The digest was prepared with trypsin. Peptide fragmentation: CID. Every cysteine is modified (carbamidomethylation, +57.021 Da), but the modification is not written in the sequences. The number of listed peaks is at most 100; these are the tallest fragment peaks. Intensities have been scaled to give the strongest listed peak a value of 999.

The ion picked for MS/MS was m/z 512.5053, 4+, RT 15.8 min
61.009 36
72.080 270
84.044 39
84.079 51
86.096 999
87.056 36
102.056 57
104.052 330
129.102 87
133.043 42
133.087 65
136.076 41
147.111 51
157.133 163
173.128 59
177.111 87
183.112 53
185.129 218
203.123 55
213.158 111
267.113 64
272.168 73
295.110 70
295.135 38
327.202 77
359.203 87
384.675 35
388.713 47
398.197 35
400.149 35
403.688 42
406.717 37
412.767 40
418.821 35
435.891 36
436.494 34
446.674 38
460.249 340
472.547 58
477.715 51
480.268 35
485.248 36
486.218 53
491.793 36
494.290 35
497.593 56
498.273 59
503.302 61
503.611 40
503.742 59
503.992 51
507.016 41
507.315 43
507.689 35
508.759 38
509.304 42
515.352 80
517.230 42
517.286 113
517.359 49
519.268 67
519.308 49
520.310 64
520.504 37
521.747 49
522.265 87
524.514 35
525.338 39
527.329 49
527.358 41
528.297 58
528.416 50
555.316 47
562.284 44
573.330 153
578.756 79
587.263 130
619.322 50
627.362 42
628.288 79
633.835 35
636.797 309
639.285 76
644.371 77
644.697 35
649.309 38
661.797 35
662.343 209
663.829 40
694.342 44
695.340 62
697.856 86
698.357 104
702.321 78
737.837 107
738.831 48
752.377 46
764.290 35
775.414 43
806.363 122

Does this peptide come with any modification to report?
The answer is no.

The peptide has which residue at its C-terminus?
R, that is, arginine.

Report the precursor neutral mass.
2045.992 Da, which is the difference m/z − 1.00728 multiplied by 4.

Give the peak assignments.
86.096  imm(L/I)
460.249  y(4)+
104.052  imm(M)
636.797  b(12)++
72.080  imm(V)
185.129  int. AL
157.133  int. AL-CO
573.330  y(5)+
587.263  b(11)++
737.837  b(14)++
698.357  y(13)-NH3++
359.203  y(3)+
697.856  y(13)-H2O++
578.756  b(11)-NH3++
628.288  b(12)-NH3++
702.321  b(13)++
644.371  y(6)+
272.168  y(2)+
486.218  b(9)++
477.715  b(9)-NH3++
521.747  b(10)++
555.316  y(5)-H2O+
775.414  y(7)+
84.044  imm(Q-NH3)

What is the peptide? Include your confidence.
QQHGPSHQAAMVMALTSPR
How sure: very high, 99%

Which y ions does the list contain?
y2, y3, y4, y5, y6 and y7.

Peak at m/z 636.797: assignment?
m/z 636.797 represents b(12)++, namely the first 12 residues (QQHGPSHQAAMV), charge 2+.